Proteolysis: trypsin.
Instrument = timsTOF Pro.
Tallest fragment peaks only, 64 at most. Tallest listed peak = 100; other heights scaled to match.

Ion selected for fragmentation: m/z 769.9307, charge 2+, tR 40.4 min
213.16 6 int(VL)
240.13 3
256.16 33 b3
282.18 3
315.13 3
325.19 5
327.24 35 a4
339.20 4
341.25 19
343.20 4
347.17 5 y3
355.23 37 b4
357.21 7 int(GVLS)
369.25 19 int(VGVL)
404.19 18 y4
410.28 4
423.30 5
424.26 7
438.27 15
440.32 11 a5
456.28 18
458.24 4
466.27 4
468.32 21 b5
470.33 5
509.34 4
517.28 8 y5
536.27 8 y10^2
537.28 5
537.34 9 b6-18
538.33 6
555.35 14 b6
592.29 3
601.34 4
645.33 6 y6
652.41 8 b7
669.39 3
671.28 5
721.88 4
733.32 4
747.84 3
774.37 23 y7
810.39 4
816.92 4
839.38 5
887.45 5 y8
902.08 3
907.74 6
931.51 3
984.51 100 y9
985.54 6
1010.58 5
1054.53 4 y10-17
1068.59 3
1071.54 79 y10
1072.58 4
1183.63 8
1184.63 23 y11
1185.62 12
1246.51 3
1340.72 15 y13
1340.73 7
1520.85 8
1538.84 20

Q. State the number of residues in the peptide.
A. 15 residues.

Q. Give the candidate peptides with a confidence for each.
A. VVGVLSPIEQLGGDR
Conf.: firm
Other possibilities: n/a

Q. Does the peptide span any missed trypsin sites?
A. Missed sites: 0.

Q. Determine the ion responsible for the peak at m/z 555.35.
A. m/z 555.35 corresponds to b6, i.e. the first 6 residues (VVGVLS), charge 1+.